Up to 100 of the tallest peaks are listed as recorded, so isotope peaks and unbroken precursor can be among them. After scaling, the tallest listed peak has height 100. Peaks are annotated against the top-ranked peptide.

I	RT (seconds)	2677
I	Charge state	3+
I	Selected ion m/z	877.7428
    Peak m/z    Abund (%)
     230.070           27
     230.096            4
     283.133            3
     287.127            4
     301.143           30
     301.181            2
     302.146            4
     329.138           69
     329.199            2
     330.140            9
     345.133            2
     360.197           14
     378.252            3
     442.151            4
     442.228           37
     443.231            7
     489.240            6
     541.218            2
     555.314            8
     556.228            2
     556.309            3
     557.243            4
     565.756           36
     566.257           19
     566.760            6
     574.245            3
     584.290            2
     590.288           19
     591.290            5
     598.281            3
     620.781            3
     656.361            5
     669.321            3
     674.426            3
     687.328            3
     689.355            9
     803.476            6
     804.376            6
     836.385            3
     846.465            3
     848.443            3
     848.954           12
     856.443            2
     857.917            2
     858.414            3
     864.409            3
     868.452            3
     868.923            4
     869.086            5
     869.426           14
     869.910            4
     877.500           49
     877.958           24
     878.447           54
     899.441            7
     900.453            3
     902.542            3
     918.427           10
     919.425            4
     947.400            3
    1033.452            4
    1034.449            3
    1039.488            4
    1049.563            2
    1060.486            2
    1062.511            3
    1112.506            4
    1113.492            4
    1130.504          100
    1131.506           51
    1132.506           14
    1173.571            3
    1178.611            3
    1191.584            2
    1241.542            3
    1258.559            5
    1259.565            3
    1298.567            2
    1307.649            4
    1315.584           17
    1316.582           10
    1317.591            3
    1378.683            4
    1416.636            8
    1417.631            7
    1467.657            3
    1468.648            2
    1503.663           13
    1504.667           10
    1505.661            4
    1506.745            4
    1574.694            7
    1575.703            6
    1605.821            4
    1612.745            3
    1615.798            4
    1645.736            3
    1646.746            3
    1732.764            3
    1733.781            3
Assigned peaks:
| m/z | ion |
|---|---|
| 360.197 | y_3 |
| 442.228 | b_4 |
| 443.231 | b_4 isotope |
| 489.240 | y_4 |
| 555.314 | b_5 |
| 557.243 | y_10-17^2 |
| 565.756 | y_10^2 |
| 566.257 | y_10^2 isotope |
| 566.760 | y_10^2 2nd isotope |
| 590.288 | y_5 |
| 591.290 | y_5 isotope |
| 620.781 | y_11-18^2 |
| 656.361 | b_6 |
| 689.355 | y_6 |
| 804.376 | y_7 |
| 899.441 | b_8 |
| 900.453 | b_8 isotope |
| 918.427 | y_8 |
| 919.425 | y_8 isotope |
| 1033.452 | y_9 |
| 1034.449 | y_9 isotope |
| 1130.504 | y_10 |
| 1131.506 | y_10 isotope |
| 1132.506 | y_10 2nd isotope |
| 1241.542 | y_11-17 |
| 1258.559 | y_11 |
| 1259.565 | y_11 isotope |
| 1298.567 | y_12-17 |
| 1315.584 | y_12 |
| 1316.582 | y_12 isotope |
| 1317.591 | y_12 2nd isotope |
| 1416.636 | y_13 |
| 1417.631 | y_13 isotope |
| 1503.663 | y_14 |
| 1504.667 | y_14 isotope |
| 1505.661 | y_14 2nd isotope |
| 1574.694 | y_15 |
| 1575.703 | y_15 isotope |
| 1645.736 | y_16 |
| 1646.746 | y_16 isotope |
| 1732.764 | y_17 |
| 1733.781 | y_17 isotope |
Sequence: [+43.0058]-EGVILTNESAASTGQPDNDVTEGQR
Chance of being right: 99%
Alternatives: none
Share of listed intensity explained: 52%
Bond coverage: 18 of 24
Source protein: RNA cytosine C(5)-methyltransferase NSUN2 (NSUN2, Q08J23)
Position in protein: 713-737
Organism: Homo sapiens
Residues the ladder does not order: E1-I4, N7-E8, G23-R25

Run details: The sample material stems from Homo sapiens. Sample conditions: strain: BT-474; material: cultured breast cancer cells; extract: full proteome, hydrophilic strong anion exchange fractionation; fraction: 15. Digestion of the proteins employed trypsin. Fragmentation = HCD.